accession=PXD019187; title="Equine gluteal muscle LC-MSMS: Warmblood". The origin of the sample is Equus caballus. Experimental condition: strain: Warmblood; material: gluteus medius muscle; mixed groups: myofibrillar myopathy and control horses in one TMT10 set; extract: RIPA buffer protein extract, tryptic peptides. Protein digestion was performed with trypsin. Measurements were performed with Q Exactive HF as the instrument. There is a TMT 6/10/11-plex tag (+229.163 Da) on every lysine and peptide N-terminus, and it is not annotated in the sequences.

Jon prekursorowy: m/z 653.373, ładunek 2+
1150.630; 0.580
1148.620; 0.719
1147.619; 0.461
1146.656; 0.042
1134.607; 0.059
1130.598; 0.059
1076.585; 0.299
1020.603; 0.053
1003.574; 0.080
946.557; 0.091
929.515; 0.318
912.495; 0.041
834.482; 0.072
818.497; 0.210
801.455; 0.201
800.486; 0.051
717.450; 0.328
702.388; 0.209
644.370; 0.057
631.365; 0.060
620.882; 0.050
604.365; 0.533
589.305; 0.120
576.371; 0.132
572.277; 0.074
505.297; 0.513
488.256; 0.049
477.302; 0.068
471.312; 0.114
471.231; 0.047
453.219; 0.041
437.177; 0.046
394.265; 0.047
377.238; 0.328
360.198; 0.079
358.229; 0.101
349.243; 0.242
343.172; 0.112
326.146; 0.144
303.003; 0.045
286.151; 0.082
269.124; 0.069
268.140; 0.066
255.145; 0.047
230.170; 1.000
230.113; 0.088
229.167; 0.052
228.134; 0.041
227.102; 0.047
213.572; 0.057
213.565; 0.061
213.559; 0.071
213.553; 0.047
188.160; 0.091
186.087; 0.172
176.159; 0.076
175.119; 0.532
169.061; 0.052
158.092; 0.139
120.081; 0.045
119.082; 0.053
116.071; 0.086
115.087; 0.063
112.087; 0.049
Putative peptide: FQVLTQGQR (99%)
Elemental formula: C55[13C]4H97N16[15N]O16
Theoretical neutral mass: 1304.7404 Da
Bond coverage: 8 of 8
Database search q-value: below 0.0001
Protein: Obscurin (OBSCN, A0A9L0SKN7)
Location: 5694-5702
Protein's organism: Equus caballus
Measured neutral mass: 1304.731 Da
Peak assignments:
112.087 → R-NH3 immonium
120.081 → F immonium
158.092 → y1-NH3
175.119 → y1
186.087 → QG internal
228.134 → QV internal
230.113 → TQ internal
230.170 → whole tag
286.151 → y2-NH3
343.172 → y3-NH3
349.243 → a1
360.198 → y3
377.238 → b1
471.231 → y4-NH3
477.302 → a2
488.256 → y4
505.297 → b2
572.277 → y5-NH3
576.371 → a3
589.305 → y5
604.365 → b3
644.370 → precursor-H2O++
702.388 → y6
717.450 → b4
800.486 → b5-H2O
801.455 → y7
818.497 → b5
912.495 → y8-NH3
929.515 → y8
946.557 → b6
1003.574 → b7